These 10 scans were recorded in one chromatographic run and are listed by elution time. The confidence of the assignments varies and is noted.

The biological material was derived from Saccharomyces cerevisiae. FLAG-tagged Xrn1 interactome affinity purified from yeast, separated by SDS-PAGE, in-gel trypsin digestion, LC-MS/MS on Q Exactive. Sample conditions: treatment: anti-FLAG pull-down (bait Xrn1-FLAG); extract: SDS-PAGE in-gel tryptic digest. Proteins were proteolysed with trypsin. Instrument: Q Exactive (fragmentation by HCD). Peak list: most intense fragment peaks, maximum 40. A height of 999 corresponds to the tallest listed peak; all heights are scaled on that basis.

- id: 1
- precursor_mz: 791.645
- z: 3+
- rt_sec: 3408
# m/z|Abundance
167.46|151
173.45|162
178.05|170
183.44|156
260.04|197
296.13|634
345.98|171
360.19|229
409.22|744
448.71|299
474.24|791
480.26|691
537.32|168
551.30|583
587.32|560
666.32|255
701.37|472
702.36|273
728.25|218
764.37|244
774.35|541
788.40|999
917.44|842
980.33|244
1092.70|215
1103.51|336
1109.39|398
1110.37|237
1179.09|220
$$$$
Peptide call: VREC[Carbamidomethyl]C[Carbamidomethyl]C[Carbamidomethyl]DEC[Carbamidomethyl]GEESNLNANR selected as M+1
Estimated probability: 0.99
Not ruled out: none
Monoisotopic mass: 2370.9046 Da
Cleavages seen: 9 of 18
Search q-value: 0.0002
Marked peaks: 360.19 y3; 474.24 y4; 587.32 y5; 701.37 y6; 788.40 y7; 917.44 y8; 1103.51 y10; 980.33 b7; 1109.39 b8; 728.25 b11^2

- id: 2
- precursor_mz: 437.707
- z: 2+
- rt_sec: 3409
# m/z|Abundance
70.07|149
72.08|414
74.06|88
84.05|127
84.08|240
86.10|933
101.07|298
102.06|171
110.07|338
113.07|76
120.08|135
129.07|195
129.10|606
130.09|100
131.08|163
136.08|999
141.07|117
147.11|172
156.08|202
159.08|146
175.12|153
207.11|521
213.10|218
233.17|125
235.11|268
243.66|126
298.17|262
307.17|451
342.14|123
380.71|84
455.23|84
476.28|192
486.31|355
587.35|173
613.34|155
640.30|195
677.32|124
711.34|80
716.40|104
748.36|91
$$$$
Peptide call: YAANIEGH
Estimated probability: 0.99
Not ruled out: none
Monoisotopic mass: 873.3981 Da
Cleavages seen: 6 of 7
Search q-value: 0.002
Marked peaks: 156.08 y1; 213.10 y2; 342.14 y3; 455.23 y4; 640.30 y6; 711.34 y7; 235.11 b2; 207.11 a2; 84.05 E-18 immonium; 86.10 L/I immonium; 102.06 E immonium; 110.07 H immonium; 136.08 Y immonium

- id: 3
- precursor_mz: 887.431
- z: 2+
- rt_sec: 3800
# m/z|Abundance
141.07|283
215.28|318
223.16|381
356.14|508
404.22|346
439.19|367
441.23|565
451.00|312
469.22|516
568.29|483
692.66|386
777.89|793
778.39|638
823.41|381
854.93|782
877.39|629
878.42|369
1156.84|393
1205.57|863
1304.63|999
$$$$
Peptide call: M[Oxidation]AHIVNTINTEEGAEK selected as M+1
Estimated probability: 0.90
Not ruled out: none
Monoisotopic mass: 1771.8411 Da
Cleavages seen: 6 of 15
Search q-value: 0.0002
Marked peaks: 404.22 y4; 877.39 y8; 1205.57 y11; 1304.63 y12; 777.89 y14^2; 356.14 b3; 469.22 b4; 568.29 b5; 441.23 a4; 854.93 precursor-64^2; 878.42 precursor-17^2

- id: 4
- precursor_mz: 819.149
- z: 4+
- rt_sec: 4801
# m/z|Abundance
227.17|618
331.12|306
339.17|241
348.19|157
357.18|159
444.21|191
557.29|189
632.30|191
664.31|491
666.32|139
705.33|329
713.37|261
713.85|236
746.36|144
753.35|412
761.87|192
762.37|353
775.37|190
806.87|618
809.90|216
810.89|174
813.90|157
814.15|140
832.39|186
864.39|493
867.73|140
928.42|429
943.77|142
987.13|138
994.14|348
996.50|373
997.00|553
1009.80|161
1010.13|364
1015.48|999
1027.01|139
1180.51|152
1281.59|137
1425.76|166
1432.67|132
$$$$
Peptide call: LISQDILKENNFQDGEVPHRDM[Oxidation]PTESNK selected as M+3
Estimated probability: 0.80
Not ruled out: none of these (0.20)
Marked peaks: 348.19 y3; 664.31 y11^2; 713.85 y12^2; 806.87 y14^2; 864.39 y15^2; 928.42 y16^2; 1180.51 y20^2; 867.73 y22^3; 943.77 y24^3; 1015.48 y26^3; 227.17 b2; 557.29 b5; 705.33 y12-17^2; 813.90 precursor-18^4; 814.15 precursor-17^4; 331.12 internal SQD; 357.18 internal QDI; 444.21 internal ISQD

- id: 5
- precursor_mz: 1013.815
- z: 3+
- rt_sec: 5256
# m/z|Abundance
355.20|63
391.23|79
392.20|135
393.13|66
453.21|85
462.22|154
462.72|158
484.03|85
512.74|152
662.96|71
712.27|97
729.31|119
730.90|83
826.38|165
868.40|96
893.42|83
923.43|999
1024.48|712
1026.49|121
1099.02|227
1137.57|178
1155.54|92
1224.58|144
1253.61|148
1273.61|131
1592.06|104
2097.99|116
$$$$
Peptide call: LRIGYFTQ[Deamidated]HHVDSMDLTTSAVDWMSK
Estimated probability: 0.25
Not ruled out: LRIGYFTQHHVDSMDLTTSAVDWMSK selected as M+1 (0.20); none of these (0.55)
Marked peaks under the best match: 923.43 y8; 462.22 y8^2; 1024.48 y9; 512.74 y9^2; 453.21 y8-18^2; 462.72 y8^2 13C

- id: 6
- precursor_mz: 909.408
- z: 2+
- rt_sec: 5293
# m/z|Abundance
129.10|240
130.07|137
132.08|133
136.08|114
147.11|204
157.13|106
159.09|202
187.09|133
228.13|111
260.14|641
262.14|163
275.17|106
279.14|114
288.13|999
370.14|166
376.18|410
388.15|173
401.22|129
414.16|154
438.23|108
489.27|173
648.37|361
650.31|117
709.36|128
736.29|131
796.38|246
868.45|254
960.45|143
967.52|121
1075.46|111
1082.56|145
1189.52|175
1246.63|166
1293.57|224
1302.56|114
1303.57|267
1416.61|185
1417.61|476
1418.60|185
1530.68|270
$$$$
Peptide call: unidentified

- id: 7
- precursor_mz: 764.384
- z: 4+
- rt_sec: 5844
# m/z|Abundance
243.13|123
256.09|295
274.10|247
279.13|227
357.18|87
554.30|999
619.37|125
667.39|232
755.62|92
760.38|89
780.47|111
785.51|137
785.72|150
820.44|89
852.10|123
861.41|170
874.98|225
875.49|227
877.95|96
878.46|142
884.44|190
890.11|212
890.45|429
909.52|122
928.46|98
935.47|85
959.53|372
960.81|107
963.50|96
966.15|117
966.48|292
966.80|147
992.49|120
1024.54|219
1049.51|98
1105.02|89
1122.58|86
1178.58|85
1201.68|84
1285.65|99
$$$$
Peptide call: GTDLNSIKQNNN[Deamidated]DETAHSNSQALLDLLK
Estimated probability: 0.60
Not ruled out: GTDLNSIKQNN[Deamidated]NDETAHSNSQALLDLLK (0.20); none of these (0.20)
Marked peaks under the best match: 785.51 y7; 1201.68 y11; 820.44 y15^2; 877.95 y16^2; 935.47 y17^2; 992.49 y18^2; 1049.51 y19^2; 852.10 y23^3; 890.11 y24^3; 966.15 y26^3; 274.10 b3; 1105.02 y20-17^2; 256.09 b3-18; 890.45 y24^3 13C; 966.48 y26^3 13C

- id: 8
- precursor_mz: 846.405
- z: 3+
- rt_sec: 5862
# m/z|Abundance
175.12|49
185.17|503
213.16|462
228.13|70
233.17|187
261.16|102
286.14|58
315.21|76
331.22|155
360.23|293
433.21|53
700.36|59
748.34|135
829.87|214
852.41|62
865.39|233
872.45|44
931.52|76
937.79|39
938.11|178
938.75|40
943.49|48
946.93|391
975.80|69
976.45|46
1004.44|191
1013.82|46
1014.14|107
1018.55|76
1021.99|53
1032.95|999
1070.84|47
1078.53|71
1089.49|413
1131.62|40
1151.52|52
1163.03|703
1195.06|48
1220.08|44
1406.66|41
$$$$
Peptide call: no confident match

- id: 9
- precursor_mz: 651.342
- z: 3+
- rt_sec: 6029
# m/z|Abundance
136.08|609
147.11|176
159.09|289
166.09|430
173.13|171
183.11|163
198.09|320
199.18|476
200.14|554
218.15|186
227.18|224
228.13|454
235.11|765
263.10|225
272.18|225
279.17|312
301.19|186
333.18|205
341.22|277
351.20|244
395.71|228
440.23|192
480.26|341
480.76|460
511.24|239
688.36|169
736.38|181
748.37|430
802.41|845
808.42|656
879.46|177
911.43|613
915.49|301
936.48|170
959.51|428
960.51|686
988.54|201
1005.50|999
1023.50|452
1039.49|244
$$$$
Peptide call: ILETSITN[Deamidated]YINNQIDAK selected as M+1
Estimated probability: 0.75
Not ruled out: ILETSITNYINNQIDAK selected as M+2 (0.10)
Marked peaks under the best match: 147.11 y1; 218.15 y2; 333.18 y3; 688.36 y6; 802.41 y7; 915.49 y8; 227.18 b2; 200.14 y2-18; 199.18 a2; 136.08 Y immonium

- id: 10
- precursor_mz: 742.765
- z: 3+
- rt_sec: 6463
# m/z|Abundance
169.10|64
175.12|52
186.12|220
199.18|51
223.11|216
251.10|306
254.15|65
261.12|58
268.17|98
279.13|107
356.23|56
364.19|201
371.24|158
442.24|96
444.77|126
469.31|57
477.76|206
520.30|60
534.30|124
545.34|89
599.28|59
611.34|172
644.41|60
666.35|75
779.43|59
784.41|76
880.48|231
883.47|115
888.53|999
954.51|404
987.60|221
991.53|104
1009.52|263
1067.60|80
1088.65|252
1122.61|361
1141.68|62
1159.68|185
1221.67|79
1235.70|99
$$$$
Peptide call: AVK[Carbamidomethyl]IGPMEAIATVFPVTGLVR
Estimated probability: 0.50
Not ruled out: [Carbamidomethyl]-AVKIGPMEAIATVFPVTGLVR (0.20); none of these (0.30)
Marked peaks under the best match: 175.12 y1; 545.34 y5; 644.41 y6; 371.24 y7^2; 888.53 y8; 444.77 y8^2; 987.60 y9; 1088.65 y10; 1159.68 y11; 356.23 b3; 469.31 b4; 883.47 b8; 442.24 b8^2; 954.51 b9; 477.76 b9^2; 1067.60 b10; 534.30 b10^2; 1141.68 y11-18; 1221.67 b12-18; 611.34 b12-18^2; 268.17 internal IGP